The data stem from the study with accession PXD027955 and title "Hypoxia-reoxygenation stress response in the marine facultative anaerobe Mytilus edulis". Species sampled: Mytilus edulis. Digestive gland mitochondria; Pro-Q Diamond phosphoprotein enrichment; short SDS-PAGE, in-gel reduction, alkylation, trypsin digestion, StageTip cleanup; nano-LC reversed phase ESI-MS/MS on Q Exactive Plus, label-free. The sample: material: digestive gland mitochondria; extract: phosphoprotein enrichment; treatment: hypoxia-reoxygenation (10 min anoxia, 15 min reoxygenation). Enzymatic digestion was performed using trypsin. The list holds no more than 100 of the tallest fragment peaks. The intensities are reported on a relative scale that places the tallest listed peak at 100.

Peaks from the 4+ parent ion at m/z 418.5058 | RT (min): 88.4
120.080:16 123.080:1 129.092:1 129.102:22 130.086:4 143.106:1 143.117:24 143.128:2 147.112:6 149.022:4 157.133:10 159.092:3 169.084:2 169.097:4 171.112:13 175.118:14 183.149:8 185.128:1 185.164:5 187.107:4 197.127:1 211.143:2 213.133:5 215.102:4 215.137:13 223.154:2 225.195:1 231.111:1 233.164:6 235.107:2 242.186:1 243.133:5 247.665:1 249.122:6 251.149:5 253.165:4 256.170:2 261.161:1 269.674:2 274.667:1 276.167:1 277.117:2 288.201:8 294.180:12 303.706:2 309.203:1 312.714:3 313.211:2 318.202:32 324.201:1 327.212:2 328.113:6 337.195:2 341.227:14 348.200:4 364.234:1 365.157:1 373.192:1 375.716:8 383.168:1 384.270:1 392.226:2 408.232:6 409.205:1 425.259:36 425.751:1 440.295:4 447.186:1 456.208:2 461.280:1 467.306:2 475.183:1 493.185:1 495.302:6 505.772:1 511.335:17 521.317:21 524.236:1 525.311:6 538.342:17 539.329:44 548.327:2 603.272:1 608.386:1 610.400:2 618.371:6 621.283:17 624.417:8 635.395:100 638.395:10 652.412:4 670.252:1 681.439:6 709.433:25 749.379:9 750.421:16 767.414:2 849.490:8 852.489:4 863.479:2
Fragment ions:
175.118,y1 +R
288.201,y2 +L
425.259,y3 +H
213.133,y3^2
538.342,y4 +L
269.674,y4^2
635.395,y5 +P
318.202,y5^2
750.421,y6 +D
375.716,y6^2
849.490,y7 +V
185.128,b2 +AI
341.227,b3 +R
539.329,b5 +PT
652.412,b6 +L
709.433,b7 +G
408.232,y3-17
618.371,y5-17
324.201,b3-17
521.317,b5-18
261.161,b5-18^2
157.133,a2
511.335,a5
624.417,a6
681.439,a7
143.117,LG-28 internal
171.112,LG internal
183.149,PL-28 internal
187.107,VD-28 internal
197.127,TL-18 internal
211.143,PL internal
215.102,VD internal
215.137,TL internal
223.154,LH-28 internal
251.149,LH internal
348.200,PLH internal
364.234,LHL internal
Best candidate: AIRPTLGIVDPLHLR (0.99)
Modified residues: none; Formula: C76H131N23O19; Calculated monoisotopic mass: 1669.9992 Da; Precursor mass error: -3.0 ppm; Backbone bonds with an ion: 12 of 14; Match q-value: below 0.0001; Source protein: hydroxyacid-oxoacid transhydrogenase (MEDL_51402, A0A8S3U136); Protein positions: 202-216; Taxon: Mytilus edulis; Precursor neutral mass: 1669.994 Da; Order not shown by the fragments: A1-I2, P4-T5
Apparently also in the isolation window: LEFIKPDDFK, charge 3, m/z 417.89; its peaks: y1 147.112, b2 243.133, y2 294.180, y3 409.205, y4 524.236, y5 621.283, y6 749.379